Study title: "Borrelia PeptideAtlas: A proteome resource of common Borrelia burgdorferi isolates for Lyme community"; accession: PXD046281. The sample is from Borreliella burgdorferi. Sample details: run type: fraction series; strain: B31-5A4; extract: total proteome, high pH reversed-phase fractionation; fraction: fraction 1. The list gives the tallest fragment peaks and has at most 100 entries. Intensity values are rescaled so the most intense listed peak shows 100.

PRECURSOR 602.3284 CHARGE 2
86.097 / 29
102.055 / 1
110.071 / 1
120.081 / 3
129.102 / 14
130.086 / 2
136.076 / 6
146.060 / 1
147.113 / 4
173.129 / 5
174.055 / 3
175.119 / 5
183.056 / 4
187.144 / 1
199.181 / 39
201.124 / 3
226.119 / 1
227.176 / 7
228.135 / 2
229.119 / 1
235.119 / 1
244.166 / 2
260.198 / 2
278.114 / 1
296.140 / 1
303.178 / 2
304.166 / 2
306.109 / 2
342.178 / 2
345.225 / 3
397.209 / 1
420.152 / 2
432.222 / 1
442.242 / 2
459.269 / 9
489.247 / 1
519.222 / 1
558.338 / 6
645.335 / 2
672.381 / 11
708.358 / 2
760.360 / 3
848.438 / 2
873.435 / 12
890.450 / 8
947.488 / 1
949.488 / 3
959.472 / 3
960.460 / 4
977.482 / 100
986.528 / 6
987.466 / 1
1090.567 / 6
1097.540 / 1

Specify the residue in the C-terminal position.
K, that is, lysine.

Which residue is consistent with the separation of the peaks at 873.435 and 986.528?
The difference is 113.093, which corresponds to leucine or isoleucine (L/I), residue mass 113.084.

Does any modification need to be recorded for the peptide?
Yes. The peptide carries the following: phosphorylation on Y3.

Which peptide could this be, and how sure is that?
1. ILY[Phospho]FQKIAK - 99%

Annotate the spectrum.
977.48 y7; 199.18 a2; 86.10 immonium L/I; 129.10 y1-H2O; 873.44 b6; 227.18 b2; 986.53 b7; 1090.57 y8; 136.08 immonium Y; 960.46 y7-NH3; 147.11 y1; 120.08 immonium F; 201.12 y2-NH3; 130.09 y1-NH3; 489.25 y7++

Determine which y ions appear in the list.
y1, y7 and y8.

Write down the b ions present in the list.
b2, b6 and b7.

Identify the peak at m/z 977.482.
Ion: y7. m/z: 977.482. Corresponds to the last 7 residues (YFQKIAK), charge 1+.

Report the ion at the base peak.
m/z 977.482, ion y7, the last 7 residues (YFQKIAK), charge 1+.